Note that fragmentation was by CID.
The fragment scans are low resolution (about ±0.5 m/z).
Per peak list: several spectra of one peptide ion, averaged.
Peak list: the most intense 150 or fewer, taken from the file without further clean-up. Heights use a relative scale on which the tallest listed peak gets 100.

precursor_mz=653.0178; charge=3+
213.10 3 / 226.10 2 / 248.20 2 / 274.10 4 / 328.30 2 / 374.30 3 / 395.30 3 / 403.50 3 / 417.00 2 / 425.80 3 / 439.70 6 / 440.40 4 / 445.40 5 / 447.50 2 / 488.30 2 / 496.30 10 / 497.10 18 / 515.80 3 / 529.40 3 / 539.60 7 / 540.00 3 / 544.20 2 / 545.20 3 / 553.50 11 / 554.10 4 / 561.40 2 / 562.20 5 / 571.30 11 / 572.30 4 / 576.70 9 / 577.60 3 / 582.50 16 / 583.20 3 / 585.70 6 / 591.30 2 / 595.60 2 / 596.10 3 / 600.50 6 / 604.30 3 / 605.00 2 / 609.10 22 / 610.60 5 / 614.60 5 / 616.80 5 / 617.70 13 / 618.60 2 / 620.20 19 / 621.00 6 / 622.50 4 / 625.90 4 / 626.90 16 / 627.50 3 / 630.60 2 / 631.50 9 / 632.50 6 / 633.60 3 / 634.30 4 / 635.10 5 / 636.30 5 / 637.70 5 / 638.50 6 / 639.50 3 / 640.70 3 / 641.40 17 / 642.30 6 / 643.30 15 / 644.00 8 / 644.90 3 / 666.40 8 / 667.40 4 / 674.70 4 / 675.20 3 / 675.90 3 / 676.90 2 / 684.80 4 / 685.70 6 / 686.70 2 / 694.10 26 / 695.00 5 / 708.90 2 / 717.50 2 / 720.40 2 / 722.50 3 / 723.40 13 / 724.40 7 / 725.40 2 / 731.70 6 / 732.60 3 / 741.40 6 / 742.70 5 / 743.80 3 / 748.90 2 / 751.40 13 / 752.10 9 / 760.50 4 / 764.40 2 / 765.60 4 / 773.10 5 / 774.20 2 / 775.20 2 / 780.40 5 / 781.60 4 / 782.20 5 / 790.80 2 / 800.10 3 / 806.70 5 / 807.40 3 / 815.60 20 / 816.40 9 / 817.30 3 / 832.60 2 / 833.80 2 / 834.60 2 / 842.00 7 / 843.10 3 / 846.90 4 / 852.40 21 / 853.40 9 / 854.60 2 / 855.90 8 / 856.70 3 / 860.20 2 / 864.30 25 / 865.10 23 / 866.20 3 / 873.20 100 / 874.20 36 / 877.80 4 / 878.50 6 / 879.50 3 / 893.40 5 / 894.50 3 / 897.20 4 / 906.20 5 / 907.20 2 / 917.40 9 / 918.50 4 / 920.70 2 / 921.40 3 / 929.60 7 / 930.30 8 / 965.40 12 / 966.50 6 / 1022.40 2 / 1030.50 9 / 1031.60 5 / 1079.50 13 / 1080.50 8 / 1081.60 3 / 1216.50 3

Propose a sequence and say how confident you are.
1. VIDKDGIHNLENITFTK (confidence 0.99)

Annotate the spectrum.
y15++ (873.20); y12++ (694.10); y10++ or b11-H2O++ (609.10); y7+ (852.40); y14++ (815.60); y16+++ (620.20); b9++ (497.10); y15+++ (582.50); y9+ (1079.50); y6+ (723.40); b11++ (617.70); y13++ (751.40); y8+ (965.40); b5+ (571.30); b10++ (553.50); y4+ (496.30); y7+ M+1 (853.40); y9+ M+1 (1080.50); b7+ (741.40); y8+ M+1 (966.50); b8+ (878.50); b5+ M+1 (572.30); b2+ (213.10); b8+ M+1 (879.50)

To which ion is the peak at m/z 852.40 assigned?
The peak at m/z 852.40 is assigned to y7+, which represents the last 7 residues (ENITFTK), charge 1+.

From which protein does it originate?
Proteasome subunit beta type-2 (Psmb2, P40307), residues 182 to 198.